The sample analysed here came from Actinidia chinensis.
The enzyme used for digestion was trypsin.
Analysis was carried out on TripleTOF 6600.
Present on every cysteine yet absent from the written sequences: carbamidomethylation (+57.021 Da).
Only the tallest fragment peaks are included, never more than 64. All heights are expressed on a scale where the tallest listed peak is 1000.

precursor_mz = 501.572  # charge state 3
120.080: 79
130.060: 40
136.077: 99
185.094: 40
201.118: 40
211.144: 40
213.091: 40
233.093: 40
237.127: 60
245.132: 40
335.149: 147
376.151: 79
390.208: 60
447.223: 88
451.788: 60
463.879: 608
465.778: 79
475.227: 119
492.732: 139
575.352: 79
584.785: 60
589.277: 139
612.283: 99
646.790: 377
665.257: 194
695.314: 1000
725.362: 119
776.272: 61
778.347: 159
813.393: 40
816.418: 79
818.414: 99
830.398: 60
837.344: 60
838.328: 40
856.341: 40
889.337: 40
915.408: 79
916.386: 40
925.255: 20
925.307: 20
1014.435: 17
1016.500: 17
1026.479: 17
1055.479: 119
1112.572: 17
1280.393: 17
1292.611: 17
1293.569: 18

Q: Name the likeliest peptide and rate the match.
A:
1. IPDYVHISQDCR (99%)

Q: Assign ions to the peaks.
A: 695.314 -> y11^2+ | 463.879 -> y11^3+ | 646.790 -> y10^2+ | 778.347 -> y6 | 335.149 -> y2 | 589.277 -> y9^2+ | 725.362 -> b6 | 136.077 -> imm Y | 376.151 -> internal-PDY | 915.408 -> y7 | 584.785 -> b10^2+ | 211.144 -> b2